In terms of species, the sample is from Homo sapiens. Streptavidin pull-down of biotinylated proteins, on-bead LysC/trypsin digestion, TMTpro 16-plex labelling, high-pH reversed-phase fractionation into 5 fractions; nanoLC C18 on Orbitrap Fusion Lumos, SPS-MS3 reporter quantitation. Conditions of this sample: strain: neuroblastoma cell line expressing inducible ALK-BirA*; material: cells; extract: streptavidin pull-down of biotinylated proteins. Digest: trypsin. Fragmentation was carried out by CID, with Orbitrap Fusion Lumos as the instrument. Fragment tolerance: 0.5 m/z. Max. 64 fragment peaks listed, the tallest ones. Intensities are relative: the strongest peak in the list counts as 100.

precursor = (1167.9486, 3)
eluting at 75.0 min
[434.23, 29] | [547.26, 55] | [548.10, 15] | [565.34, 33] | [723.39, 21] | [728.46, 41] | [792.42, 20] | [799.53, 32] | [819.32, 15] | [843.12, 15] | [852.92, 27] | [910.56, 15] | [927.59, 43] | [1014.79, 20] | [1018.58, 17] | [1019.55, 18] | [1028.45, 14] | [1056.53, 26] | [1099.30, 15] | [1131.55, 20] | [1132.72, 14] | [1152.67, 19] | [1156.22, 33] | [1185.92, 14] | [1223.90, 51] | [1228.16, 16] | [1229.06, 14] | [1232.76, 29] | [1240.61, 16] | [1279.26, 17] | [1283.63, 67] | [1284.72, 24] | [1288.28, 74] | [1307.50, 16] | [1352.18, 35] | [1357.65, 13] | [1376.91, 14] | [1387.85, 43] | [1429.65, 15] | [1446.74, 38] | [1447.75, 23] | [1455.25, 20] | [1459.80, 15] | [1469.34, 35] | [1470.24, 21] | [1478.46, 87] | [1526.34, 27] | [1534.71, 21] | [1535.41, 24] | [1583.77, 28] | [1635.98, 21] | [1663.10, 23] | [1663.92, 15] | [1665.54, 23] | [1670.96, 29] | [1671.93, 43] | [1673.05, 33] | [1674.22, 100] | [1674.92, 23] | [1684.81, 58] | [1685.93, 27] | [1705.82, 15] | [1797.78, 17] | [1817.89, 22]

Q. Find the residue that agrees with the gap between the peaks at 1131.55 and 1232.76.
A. They sit 101.21 apart, and that matches threonine (T) (residue mass 101.05).

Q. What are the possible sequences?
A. [TMTpro]-ELPGSTELTGSTNLITHYNLEQAYNK[TMTpro] 99%

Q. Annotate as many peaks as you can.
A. 565.34 = y2 | 728.46 = y3 | 799.53 = y4 | 927.59 = y5 | 1056.53 = y6 | 1283.63 = y8 | 1446.74 = y9 | 1583.77 = y10 | 792.42 = y10++ | 1684.81 = y11 | 843.12 = y11++ | 1797.78 = y12 | 1185.92 = y18++ | 1307.50 = y20++ | 1357.65 = y21++ | 1478.46 = y24++ | 1534.71 = y25++ | 434.23 = b1 | 547.26 = b2 | 1018.58 = b7 | 1131.55 = b8 | 1232.76 = b9 | 852.92 = b14++ | 1817.89 = b15 | 1028.45 = b17++ | 1223.90 = b20++ | 1288.28 = b21++ | 1352.18 = b22++ | 1387.85 = b23++ | 1469.34 = b24++ | 910.56 = y5-NH3 | 1152.67 = y7-NH3 | 1459.80 = b12-H2O | 1019.55 = b17-H2O++ | 1279.26 = b21-H2O++ | 1429.65 = y23++ or y9-NH3 | 548.10 = b2 isotope | 1132.72 = b8 isotope | 1284.72 = y8 isotope | 1447.75 = y9 isotope | 1685.93 = y11 isotope

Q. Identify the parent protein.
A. Mediator of RNA polymerase II transcription subunit 19 (MED19, A0JLT2), residues 70 to 95.